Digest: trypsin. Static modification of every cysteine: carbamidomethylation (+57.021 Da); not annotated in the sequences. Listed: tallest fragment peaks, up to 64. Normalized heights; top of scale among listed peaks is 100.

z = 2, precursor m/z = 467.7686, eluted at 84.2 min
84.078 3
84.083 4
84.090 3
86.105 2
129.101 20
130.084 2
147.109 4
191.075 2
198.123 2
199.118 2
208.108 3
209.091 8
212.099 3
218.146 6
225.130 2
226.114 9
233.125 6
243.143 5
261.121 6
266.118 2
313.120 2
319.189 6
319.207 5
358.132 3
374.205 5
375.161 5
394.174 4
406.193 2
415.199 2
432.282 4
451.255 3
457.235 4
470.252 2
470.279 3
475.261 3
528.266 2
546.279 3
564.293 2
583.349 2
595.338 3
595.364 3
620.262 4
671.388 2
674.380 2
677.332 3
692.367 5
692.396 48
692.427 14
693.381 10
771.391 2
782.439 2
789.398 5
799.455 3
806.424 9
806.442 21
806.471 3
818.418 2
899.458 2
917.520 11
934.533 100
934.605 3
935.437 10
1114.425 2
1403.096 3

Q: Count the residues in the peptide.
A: 8 residues in total.

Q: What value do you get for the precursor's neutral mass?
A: M = (m/z − 1.00728) × 2 = 933.523 Da.

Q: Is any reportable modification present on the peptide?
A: Modifications to report: none.

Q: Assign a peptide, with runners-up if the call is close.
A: KNPYITAK
Match probability: 99%

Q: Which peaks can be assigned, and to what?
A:
m/z 129.101: y_1-H2O
m/z 130.084: y_1-NH3
m/z 147.109: y_1
m/z 218.146: y_2
m/z 225.130: b_2-H2O
m/z 226.114: b_2-NH3
m/z 243.143: b_2
m/z 374.205: int(PYI)
m/z 375.161: int(NPY)
m/z 432.282: y_4
m/z 595.338: y_5
m/z 674.380: y_6-H2O
m/z 692.396: y_6
m/z 771.391: b_7-NH3
m/z 789.398: y_7-NH3
m/z 806.442: y_7
m/z 934.533: precursor

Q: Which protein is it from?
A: Outer membrane protein (EGW01_06945, A0A2A6SR89, Helicobacter pylori), residues 215 to 222 (not unique: other genes encoding it, 38).

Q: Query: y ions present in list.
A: y1, y2, y4, y5, y6 and y7.

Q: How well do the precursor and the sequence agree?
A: Error -6.1 ppm vs. calculated m/z 467.7715.

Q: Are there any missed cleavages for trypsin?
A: 1, on the C-terminal side of K1.